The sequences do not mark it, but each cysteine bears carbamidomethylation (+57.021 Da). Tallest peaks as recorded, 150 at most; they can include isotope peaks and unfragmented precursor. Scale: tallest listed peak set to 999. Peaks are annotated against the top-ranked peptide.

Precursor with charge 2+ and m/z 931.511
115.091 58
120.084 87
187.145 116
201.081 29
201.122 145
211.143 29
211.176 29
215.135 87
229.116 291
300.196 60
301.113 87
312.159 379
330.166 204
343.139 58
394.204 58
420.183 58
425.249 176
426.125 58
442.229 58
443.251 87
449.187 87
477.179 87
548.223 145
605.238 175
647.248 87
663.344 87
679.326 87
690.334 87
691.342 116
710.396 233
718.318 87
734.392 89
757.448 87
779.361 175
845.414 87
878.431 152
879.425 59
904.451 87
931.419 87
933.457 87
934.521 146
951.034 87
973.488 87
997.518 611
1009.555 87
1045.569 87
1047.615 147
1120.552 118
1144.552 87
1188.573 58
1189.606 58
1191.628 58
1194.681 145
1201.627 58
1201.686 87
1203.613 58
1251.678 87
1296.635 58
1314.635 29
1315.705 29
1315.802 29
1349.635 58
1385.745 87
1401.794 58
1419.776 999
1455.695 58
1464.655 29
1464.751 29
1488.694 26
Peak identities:
y8 734.392
y10 +SI 934.521
y11 +L 1047.615
y12 +F 1194.681
y13 +G 1251.678
y15 +PA 1419.776
y15²⁺ 710.396
b2 +VE 229.116
b3 +T 330.166
b4 +I 443.251
y15-H2O 1401.794
b3-H2O 312.159
b10-H2O 997.518
a2 201.122
internal-IP 211.143
Interpretation: VETIPAGFLSIASALSSAK (0.90)
PTMs: none; Formula: C84H140N20O27; Theoretical neutral mass: 1861.0197 Da; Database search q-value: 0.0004; Protein: 1-phosphatidylinositol 4-kinase (CEY00_Acc07030, A0A2R6RHB4); Residues: 604-622; Observed mass: 1861.007 Da

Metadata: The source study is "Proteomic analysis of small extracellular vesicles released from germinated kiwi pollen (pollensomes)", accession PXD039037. Sample organism: Actinidia chinensis. Sample details: material: extracellular vesicles from pollen; treatment: germinated pollen; medium: germination medium (10% sucrose, boric acid, calcium nitrate). Protein cleavage by trypsin. What were the spectra measured on? TripleTOF 6600.